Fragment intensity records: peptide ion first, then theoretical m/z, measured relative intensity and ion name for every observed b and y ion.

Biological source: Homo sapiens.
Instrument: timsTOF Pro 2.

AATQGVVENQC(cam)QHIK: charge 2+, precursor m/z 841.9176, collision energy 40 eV
429.209	21 [b5]
528.278	38 [b6]
685.345	100 [y5]
756.389	72 [b8]
927.447	60 [y7]
1056.489	85 [y8]
1155.557	43 [y9]
1311.647	7 [y11]

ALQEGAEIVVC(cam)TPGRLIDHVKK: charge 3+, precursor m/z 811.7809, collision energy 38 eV
275.208	53 [y2]
313.187	43 [b3]
442.230	54 [b4]
499.251	60 [b5]
511.335	32 [y4]
570.288	30 [b6]
581.856	42 [y10++]
626.362	40 [y5]
632.380	51 [y11++]
699.331	57 [b7]
712.396	54 [y12++]
761.930	68 [y13++]
811.464	6 [y14++]
812.415	40 [b8]
868.006	38 [y15++]
904.490	27 [b17++]
911.483	46 [b9]
932.527	47 [y16++]
968.046	32 [y17++]
996.557	100 [y18++]
1010.552	32 [b10]
1030.533	51 [b19++]
1061.078	53 [y19++]
1125.107	48 [y20++]
1162.705	11 [y10]
1522.852	34 [y13]

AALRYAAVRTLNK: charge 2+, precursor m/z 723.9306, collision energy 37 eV
412.267	82 [b4]
631.389	57 [y5]
646.367	80 [b6]
717.404	98 [b7]
730.457	86 [y6]
801.494	100 [y7]
1035.595	80 [y9]